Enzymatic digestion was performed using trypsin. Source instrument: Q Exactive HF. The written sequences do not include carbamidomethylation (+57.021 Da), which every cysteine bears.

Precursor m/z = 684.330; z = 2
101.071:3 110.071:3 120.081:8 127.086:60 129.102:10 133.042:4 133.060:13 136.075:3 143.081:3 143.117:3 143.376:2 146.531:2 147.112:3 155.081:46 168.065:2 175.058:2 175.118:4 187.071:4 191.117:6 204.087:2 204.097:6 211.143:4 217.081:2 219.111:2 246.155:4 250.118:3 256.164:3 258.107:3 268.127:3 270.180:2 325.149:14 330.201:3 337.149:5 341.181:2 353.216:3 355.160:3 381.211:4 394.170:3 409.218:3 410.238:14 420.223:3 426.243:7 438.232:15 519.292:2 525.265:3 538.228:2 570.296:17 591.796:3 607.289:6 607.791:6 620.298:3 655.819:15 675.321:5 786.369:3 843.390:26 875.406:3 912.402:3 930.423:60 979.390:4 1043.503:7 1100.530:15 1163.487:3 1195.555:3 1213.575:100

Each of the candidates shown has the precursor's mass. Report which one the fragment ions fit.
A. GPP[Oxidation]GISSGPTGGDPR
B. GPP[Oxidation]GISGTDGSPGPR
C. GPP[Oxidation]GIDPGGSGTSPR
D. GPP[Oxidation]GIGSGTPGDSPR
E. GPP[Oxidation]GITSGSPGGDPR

The peptide is GPP[Oxidation]GISGTDGSPGPR (B).

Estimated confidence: 90%
Ion assignments: 127.086: a2; 155.081: b2; 175.118: y1; 217.081: internal TD; 250.118: b3-H2O; 268.127: b3; 325.149: b4; 381.211: internal PP[Oxidation]GI; 409.218: y4-NH3; 410.238: a5; 420.223: b5-H2O; 426.243: y4; 438.232: b5; 525.265: b6; 570.296: y6; 607.289: y13^2; 607.791: y13^2 M+1; 655.819: y14^2; 675.321: prec-H2O^2; 786.369: y8; 843.390: y9; 930.423: y10; 1043.503: y11; 1100.530: y12; 1195.555: y13-H2O; 1213.575: y13